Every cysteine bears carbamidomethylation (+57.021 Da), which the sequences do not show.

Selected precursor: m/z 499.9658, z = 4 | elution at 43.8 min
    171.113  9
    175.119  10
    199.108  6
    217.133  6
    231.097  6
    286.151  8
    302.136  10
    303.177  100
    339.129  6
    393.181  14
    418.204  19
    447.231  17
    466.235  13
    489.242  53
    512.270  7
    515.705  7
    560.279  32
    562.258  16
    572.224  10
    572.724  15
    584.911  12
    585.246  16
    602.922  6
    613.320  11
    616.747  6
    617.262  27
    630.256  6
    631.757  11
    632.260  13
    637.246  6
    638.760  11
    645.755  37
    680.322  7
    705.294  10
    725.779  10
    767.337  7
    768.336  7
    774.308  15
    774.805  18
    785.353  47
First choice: none found
Observed mass: 1995.834 Da

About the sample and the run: Origin (species): Synechocystis sp. PCC 6803 substr. GT-S. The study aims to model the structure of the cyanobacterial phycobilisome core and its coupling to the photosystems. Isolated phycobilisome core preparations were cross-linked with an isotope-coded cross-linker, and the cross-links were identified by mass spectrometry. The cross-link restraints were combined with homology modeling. Sample conditions: treatment: BS3 chemical cross-linking. The proteins had been digested by trypsin. Instrument: Q Exactive HF.